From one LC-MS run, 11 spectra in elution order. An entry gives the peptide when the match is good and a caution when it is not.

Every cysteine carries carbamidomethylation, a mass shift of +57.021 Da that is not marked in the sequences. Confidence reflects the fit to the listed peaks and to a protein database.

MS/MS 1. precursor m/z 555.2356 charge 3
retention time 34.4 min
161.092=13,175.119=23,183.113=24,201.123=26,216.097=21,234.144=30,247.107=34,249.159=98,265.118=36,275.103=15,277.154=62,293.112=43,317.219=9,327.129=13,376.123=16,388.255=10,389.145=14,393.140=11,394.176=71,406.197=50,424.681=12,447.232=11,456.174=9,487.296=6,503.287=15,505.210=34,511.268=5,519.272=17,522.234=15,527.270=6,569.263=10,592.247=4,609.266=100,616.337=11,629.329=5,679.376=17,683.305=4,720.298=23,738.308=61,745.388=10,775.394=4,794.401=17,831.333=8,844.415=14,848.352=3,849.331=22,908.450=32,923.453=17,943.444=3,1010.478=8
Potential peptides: {"IYEYNDQESQCSK": "very high"}
Matched peaks: y2 +SK (234.144); y3 +C (394.176); y4 +Q (522.234); y5 +S (609.266); y6 +E (738.308); b2 +IY (277.154); b3 +E (406.197); b4 +Y (569.263); b5 +N (683.305); y4-NH3 (505.210); y6-H2O (720.298); y7-H2O (848.352); y7-H2O(2+) (424.681); a2 (249.159); int SQ (216.097); int YE-CO (265.118); int YE-H2O (275.103); int YE (293.112); int YND (393.140); int YEY (456.174)

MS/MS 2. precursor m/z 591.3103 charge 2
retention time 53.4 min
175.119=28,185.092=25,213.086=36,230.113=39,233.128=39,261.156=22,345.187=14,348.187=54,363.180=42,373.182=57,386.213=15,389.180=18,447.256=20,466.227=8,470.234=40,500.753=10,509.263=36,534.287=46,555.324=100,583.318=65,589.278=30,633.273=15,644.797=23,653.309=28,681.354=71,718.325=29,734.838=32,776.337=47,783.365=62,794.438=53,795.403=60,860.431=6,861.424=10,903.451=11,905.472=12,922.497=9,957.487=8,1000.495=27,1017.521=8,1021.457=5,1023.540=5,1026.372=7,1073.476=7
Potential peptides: {"GTTQLFSVSNK": "very high"}
Matched peaks: y2 +NK (261.156); y3 +S (348.187); y4 +V (447.256); y5 +S (534.287); y6 +F (681.354); y7 +L (794.438); y8 +Q (922.497); y9 +T (1023.540); y8-NH3 (905.472); b9-H2O (903.451)
Another precursor seems to contribute: RSEPIPDPYQCPSGFSRPNR [z=4] - y1 (175.119); b3 (373.182); y3 (386.213); b4 (470.234); b5 (583.318); b7 (795.403); y9 (1017.521)

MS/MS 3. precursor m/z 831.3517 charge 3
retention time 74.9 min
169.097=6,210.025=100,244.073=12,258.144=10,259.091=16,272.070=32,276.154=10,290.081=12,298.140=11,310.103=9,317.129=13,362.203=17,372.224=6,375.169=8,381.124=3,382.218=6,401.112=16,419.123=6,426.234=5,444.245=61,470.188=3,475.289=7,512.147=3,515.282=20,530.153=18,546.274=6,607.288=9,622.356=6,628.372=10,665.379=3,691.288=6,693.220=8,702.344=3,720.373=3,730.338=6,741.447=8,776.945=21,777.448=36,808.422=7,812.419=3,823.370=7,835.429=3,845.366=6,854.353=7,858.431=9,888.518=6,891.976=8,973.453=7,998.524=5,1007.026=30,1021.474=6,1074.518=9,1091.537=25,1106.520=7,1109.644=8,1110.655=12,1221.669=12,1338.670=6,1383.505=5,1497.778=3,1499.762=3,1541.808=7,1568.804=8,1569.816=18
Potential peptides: {"ECEEYCGVMKDPGEGEFLKTN": "high"}
Matched peaks: y3 +KTN (362.203); y4 +L (475.289); y5 +F (622.356); y7 +GE (808.422); y10 +PGE (1091.537); y10(2+) (546.274); b2 +EC (290.081); b3 +E (419.123); y10-NH3 (1074.518); b2-H2O (272.070); b3-H2O (401.112); b4-H2O (530.153); b5-H2O (693.220); b11-H2O (1383.505); int CGV (317.129); int MKD (375.169); int YCG (381.124); int PGEGE (470.188)

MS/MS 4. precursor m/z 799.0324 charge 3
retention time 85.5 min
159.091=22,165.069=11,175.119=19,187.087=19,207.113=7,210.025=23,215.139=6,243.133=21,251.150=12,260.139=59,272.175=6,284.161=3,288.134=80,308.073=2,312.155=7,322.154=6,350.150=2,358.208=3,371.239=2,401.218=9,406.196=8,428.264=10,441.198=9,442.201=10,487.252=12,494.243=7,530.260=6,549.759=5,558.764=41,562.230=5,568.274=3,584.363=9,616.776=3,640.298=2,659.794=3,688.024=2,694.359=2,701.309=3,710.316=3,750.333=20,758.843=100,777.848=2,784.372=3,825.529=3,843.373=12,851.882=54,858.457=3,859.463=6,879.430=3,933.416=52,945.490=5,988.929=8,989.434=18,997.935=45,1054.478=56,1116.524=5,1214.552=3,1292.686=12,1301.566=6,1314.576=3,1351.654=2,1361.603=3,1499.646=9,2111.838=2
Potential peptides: {"TWIEYWPTSDECNERGPVR": "very high"}
Matched peaks: y1 +R (175.119); y3 +PV (371.239); y4 +G (428.264); y5 +R (584.363); y8(2+) +CNE (494.243); y9 +E (1116.524); y9(2+) (558.764); y11(2+) +SD (659.794); y12(2+) +T (710.316); y13(2+) +P (758.843); y14(2+) +W (851.882); y15(2+) +Y (933.416); y16(2+) +E (997.935); y17(2+) +I (1054.478); b2 +TW (288.134); b3 +I (401.218); b4 +E (530.260); y9-H2O(2+) (549.759); y12-H2O(2+) (701.309); y13-NH3 (1499.646); y13-NH3(2+) (750.333); y14-NH3(2+) (843.373); y16-H2O(2+) (988.929); a2 (260.139); int IE-CO (215.139); int IE (243.133); int YW-CO (322.154); int YW (350.150); int IEY (406.196); Imm-W (159.091)

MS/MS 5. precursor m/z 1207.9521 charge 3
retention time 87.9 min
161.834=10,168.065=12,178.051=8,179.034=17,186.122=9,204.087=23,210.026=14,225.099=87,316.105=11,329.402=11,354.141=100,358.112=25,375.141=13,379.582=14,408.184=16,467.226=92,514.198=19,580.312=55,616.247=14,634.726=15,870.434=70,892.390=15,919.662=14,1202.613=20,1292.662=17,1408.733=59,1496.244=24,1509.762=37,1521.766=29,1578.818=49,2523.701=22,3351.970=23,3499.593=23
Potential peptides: {"SHELISQAQGYLEEGKTQITPLTDKIQEHAEK": "low"}
Matched peaks: y12 (1408.733); y13 +T (1509.762); y27(2+) (1521.766); b2 +SH (225.099); b3 +E (354.141); b4 +L (467.226); b5 +I (580.312); int GK (186.122)

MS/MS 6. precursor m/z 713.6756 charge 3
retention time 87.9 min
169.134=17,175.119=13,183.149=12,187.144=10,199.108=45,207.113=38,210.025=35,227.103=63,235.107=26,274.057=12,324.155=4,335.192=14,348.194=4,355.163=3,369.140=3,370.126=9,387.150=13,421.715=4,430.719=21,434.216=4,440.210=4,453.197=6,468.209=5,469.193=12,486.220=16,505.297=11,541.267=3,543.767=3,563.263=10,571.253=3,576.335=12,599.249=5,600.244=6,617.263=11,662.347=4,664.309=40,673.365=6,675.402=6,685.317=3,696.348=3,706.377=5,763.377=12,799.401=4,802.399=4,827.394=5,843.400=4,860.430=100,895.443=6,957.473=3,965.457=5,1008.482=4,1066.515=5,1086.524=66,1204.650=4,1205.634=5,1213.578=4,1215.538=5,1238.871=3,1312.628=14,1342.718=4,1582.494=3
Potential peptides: {"QEEVMPLPEPEPVTECVR": "very high"}
Matched peaks: y1 +R (175.119); y3 +CV (434.216); y4 +E (563.263); y5 +T (664.309); y6 +V (763.377); y7 +P (860.430); y7(2+) (430.719); y9 +PE (1086.524); y9(2+) (543.767); y11 +PE (1312.628); b3 +QEE (387.150); b4 +V (486.220); b5 +M (617.263); b7 +PL (827.394); y7-NH3 (843.400); y7-H2O(2+) (421.715); b3-H2O (369.140); b3-NH3 (370.126); b4-H2O (468.209); b4-NH3 (469.193); b5-H2O (599.249); a7 (799.401); int PE-CO (199.108); int PE (227.103); int PEP (324.155); int PEPE (453.197)

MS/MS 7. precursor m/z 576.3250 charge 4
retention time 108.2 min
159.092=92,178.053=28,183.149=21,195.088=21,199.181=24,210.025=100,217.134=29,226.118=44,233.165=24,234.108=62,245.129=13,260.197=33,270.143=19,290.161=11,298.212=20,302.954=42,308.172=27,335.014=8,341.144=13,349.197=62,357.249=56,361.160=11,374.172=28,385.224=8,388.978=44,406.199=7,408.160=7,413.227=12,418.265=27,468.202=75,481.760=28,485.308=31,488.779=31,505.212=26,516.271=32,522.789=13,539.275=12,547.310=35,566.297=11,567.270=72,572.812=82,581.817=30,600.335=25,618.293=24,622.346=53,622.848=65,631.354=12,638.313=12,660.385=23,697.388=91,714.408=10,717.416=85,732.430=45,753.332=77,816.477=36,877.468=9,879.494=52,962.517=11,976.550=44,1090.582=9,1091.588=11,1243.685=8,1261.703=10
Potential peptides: {"IPAMLTTPHLSVPQVGLELASK": "high"}
Matched peaks: y4 (418.265); y5 +E (547.310); y6 +L (660.385); y7 +G (717.416); y8 +V (816.477); b4 (413.227); b9 (962.517); b9(2+) (481.760); b11(2+) +LS (581.817); b12 +V (1261.703); b12(2+) (631.354); b11-H2O(2+) (572.812); b12-H2O (1243.685); b12-H2O(2+) (622.346); a2 (183.149); b12-H2O(2+) isotope (622.848)
Another precursor seems to contribute: ETKKEDLVFIFWAPDGAPLK [z=4] - y2 (260.197); y3 (357.249); y5 (485.308); y6 (600.335); y7 (697.388); b9 (1090.582)

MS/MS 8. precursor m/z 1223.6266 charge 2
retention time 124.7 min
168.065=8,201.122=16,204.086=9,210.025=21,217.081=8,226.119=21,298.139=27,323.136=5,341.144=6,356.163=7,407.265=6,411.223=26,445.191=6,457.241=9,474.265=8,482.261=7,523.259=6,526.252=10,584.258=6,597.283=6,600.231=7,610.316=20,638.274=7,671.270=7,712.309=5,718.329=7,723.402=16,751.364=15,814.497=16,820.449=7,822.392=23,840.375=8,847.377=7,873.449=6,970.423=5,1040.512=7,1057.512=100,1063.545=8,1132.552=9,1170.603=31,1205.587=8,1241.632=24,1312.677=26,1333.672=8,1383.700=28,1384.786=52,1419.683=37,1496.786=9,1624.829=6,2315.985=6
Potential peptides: {"DPQPAELAQLAAALPIEEDQQAK": "very high"}
Matched peaks: y4 (474.265); y6 +ED (718.329); y7 +E (847.377); y9 +PI (1057.512); y10 +L (1170.603); y11 +A (1241.632); y12 +A (1312.677); y13 +A (1383.700); y14 +L (1496.786); y15 +Q (1624.829); b3 +DPQ (341.144); b6 +PAE (638.274); b7 +L (751.364); b8 +A (822.392); b10 +QL (1063.545); y2-NH3 (201.122); y4-NH3 (457.241); b3-H2O (323.136); int PQ (226.119); int PAE (298.139); int PAEL (411.223); int PAELA (482.261); int PIEED (584.258); int PAELAQ (610.316); int PIEEDQ (712.309)

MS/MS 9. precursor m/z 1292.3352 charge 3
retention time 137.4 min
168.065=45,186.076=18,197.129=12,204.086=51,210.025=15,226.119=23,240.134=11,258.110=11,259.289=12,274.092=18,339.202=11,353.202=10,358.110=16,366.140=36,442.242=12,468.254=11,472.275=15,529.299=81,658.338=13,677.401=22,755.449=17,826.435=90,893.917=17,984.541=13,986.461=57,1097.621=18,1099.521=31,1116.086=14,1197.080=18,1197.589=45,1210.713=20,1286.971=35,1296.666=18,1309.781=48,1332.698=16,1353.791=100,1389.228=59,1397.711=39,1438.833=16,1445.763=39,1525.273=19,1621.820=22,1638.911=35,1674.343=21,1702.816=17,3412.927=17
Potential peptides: {"GRIDTIVQTLLVEAEGTQETVSHNALLCPAEGPVEK": "high"}
Matched peaks: y4 (472.275); y5 +G (529.299); y6 +E (658.338); y8 +PA (826.435); y9 +C (986.461); y13 (1397.711); y15 +SH (1621.820); b4 (442.242); b7 +TIV (755.449); b9 +QT (984.541); b10 +L (1097.621); b11 +L (1210.713); b12 +V (1309.781); b13 +E (1438.833); b15 +AE (1638.911); b24(2+) (1296.666); b28(2+) (1525.273); int PV (197.129); int QE (258.110)

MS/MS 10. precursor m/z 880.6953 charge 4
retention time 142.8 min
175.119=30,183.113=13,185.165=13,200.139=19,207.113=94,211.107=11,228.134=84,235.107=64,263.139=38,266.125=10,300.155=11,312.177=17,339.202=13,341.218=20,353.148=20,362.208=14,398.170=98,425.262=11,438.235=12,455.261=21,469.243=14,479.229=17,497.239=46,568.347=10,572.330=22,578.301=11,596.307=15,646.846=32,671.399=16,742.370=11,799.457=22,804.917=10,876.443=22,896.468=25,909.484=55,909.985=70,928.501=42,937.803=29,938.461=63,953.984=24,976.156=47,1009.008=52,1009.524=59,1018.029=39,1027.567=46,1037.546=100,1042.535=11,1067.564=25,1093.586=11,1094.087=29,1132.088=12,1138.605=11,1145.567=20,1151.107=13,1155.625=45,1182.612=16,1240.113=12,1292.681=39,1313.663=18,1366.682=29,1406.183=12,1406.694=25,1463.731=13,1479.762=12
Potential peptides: {"SFYVVLGEFDTEVKDGQEAIHQVEQVFIHR": "very high"}
Matched peaks: y1 +R (175.119); y2 +H (312.177); y3 +I (425.262); y4 +F (572.330); y5 +V (671.399); y6 +Q (799.457); y7 +E (928.501); y8 +V (1027.567); y9 +Q (1155.625); y10 +H (1292.681); y10(2+) (646.846); y24(2+) (1406.183); b2 +SF (235.107); b3 +Y (398.170); b4 +V (497.239); b5 +V (596.307); y9-NH3 (1138.605); y17-NH3(2+) (1009.008); b4-H2O (479.229); b5-H2O (578.301); a2 (207.113); a4 (469.243); p-NH3(4+) (876.443); int QV-CO (200.139); int QV (228.134); int YV (263.139); int HQ (266.125); int LGE (300.155); int YVV (362.208); y24(2+) isotope (1406.694)

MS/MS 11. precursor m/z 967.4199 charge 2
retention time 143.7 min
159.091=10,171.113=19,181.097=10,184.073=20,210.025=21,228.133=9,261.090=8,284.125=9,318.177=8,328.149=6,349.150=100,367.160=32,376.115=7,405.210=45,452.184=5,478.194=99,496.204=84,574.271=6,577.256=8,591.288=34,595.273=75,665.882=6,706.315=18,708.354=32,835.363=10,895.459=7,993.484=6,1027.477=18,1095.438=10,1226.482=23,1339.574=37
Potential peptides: {"(pyro)-QGPTEVLMEMEDWSGNK": "very high"}
Matched peaks: y3 +GNK (318.177); y4 +S (405.210); y5 +W (591.288); y6 +D (706.315); y7 +E (835.363); y9 +EM (1095.438); y10 +M (1226.482); y11 +L (1339.574); b4 (367.160); b5 +E (496.204); b6 +V (595.273); b7 +L (708.354); b4-H2O (349.150); b5-H2O (478.194); b6-H2O (577.256); int ME (261.090); int PTE (328.149); int MED (376.115); Imm-W (159.091)

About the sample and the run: The sample was obtained from Salmo salar. Recorded for this sample: material: blood plasma. The digestion used trypsin. Mass spectrometer used: Q Exactive.